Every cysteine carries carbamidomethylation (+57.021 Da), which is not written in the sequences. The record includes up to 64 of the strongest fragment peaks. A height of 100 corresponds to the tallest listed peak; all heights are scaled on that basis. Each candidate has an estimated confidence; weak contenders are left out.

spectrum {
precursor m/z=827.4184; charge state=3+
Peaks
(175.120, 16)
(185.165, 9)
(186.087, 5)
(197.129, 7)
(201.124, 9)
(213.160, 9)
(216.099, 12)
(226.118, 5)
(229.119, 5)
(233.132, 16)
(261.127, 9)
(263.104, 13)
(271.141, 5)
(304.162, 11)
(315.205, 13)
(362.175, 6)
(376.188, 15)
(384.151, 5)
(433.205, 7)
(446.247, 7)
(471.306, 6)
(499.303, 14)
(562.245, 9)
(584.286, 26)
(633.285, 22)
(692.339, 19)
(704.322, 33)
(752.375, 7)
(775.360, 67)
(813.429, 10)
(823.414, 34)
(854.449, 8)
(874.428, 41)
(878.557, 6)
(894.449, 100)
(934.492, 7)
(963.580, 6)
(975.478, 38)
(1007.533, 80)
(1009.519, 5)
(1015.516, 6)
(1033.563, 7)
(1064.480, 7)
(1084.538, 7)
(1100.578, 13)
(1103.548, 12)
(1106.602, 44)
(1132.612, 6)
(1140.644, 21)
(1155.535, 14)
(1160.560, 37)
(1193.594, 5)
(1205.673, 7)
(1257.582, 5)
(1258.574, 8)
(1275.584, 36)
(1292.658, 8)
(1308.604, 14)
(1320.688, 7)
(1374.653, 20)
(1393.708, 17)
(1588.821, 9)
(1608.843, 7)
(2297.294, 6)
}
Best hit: ALFHDPAAALVVDGQTVAAAEEER
Certainty: high, 99%
Other possibilities: n/a
Modifications: none | Mass error: -0.4 ppm | Share of listed intensity explained: 67% | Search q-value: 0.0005 | Precursor neutral mass: 2479.233 Da | Peptide ends: one end was not made by the enzyme | Residues the ladder does not order: A1-D5, P6-A7, G14-Q15
Assigned peaks: 175.120 is y1; 304.162 is y2; 433.205 is y3; 562.245 is y4; 633.285 is y5; 704.322 is y6; 775.360 is y7; 874.428 is y8; 975.478 is y9; 1160.560 is y11; 1275.584 is y12; 1374.653 is y13; 584.286 is b5; 752.375 is b7; 823.414 is b8; 894.449 is b9; 1007.533 is b10; 1106.602 is b11; 1205.673 is b12; 1320.688 is b13; 1257.582 is y12-18; 1588.821 is b16-18; 1015.516 is b21-18^2+; 185.165 is int(LV-28); 186.087 is int(GQ); 201.124 is int(TV); 213.160 is int(LV)

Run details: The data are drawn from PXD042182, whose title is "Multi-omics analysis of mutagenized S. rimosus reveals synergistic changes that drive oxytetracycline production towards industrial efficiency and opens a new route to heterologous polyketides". Species of origin: Streptomyces rimosus subsp. rimosus. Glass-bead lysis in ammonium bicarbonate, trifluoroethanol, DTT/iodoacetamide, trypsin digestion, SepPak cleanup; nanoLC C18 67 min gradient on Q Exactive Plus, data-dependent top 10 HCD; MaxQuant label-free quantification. Recorded for this sample: material: cells. Peptides were generated by digestion with trypsin. Note that fragments of known charge are reported as if singly charged.